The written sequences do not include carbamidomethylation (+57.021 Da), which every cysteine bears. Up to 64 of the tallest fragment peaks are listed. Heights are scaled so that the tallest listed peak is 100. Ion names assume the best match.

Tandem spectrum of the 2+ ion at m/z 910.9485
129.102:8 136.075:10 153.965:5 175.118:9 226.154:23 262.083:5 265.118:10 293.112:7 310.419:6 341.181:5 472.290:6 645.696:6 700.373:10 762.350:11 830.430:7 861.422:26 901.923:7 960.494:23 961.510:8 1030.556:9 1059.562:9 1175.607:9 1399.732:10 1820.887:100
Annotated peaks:
- 175.118: y1
- 762.350: y6
- 861.422: y7
- 960.494: y8
- 1059.562: y9
- 1399.732: y12
- 700.373: y12²⁺
- 293.112: b2
- 265.118: a2
- 901.923: p-H2O²⁺
- 1820.887: p
- 341.181: int. PKD
- 136.075: imm(Y)
Proposed peptides:
* YEEPKDVVVVEETER	near certain
Mods: none
Mass error: -0.8 ppm
Intensity explained: 72%
Backbone bonds with an ion: 7 of 14
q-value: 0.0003
Protein match: Staphylococcal nuclease domain-containing protein 1 (NEMVEDRAFT_v1g183195, A7RXU0)
Protein positions: 654-668
Neutral mass: 1819.882 Da

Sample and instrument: Taxon: Nematostella vectensis. Proteolytic enzyme: trypsin. For these measurements the instrument was Q Exactive. Processing: isotope clusters collapsed and converted to charge 1; other peaks left as measured.